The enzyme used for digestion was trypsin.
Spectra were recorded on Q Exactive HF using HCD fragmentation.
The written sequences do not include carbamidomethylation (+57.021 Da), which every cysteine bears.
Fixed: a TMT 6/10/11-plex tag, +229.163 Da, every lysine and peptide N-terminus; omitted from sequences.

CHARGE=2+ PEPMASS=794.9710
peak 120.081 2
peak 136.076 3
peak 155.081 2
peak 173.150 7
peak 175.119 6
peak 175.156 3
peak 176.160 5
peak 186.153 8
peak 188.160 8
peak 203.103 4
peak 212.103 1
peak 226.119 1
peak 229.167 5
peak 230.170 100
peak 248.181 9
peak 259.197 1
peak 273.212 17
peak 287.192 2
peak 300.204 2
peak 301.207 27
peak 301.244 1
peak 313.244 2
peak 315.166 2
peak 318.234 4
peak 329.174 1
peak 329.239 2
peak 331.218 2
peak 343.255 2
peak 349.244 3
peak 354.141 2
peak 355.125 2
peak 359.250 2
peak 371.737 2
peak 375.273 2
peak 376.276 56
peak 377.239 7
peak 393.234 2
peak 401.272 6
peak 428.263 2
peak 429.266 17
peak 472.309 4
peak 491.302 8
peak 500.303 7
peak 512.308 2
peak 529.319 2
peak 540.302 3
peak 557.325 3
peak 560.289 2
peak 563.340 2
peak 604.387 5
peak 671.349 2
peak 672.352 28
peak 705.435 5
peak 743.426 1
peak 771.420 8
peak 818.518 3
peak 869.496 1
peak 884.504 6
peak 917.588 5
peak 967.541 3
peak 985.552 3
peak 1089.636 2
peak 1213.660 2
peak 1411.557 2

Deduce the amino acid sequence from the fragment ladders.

The 2+ precursor at m/z 794.9710 corresponds to a neutral mass of 1587.927 Da.

y series, reading in from the C-terminus, initial value water plus a proton (19.018):
y1 376.276: +357.258 = K(+229.16)
y2 491.302: +115.026 = D
y3 604.387: +113.085 = L/I
y4 705.435: +101.048 = T
y5 818.518: +113.083 = L/I
y6 917.588: +99.070 = V
y8 1089.636: +172.048 = maybe D + G; order not shown
The last y ion falls 499.30 short of MH+, which corresponds to maybe N + R, after taking off the terminal +229.16; order not shown

The b ions, taken from the N-terminus, build up from a proton (1.007):
b1 301.207: +300.200 = A with the terminal +229.16
b2 429.266: +128.059 = Q
b3 500.303: +71.037 = A
b4 557.325: +57.022 = G
b5 672.352: +115.027 = D
b6 771.420: +99.068 = V
b7 884.504: +113.084 = L/I
b8 985.552: +101.048 = T
b10 1213.660: +228.108 = maybe D + L/I, or E + V, or M + P; order not shown
Spacing between the final b ion and MH+ minus water: 357.26 = K(+229.16)

The sequence assigned to this spectrum is AQAGDVITIDK, and its computed mass is 1587.924 Da. Note that the steps do not separate L from I.

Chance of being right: 0.99
Fragment ions: cleaved tag at 230.170, y1+ at 376.276, b5+ at 672.352, b1+ at 301.207, b2+ at 429.266, a1+ at 273.212, b6+ at 771.420, y2+ at 491.302, b3+ at 500.303, a2+ at 401.272, b7+ at 884.504, y3+ at 604.387, y4+ at 705.435, y6+ at 917.588, a3+ at 472.309, b8+ at 985.552, b4-NH3+ at 540.302, b8-H2O+ at 967.541, b4+ at 557.325, y5+ at 818.518, y1-NH3+ at 359.250, b10+ at 1213.660, y8+ at 1089.636, a6+ at 743.426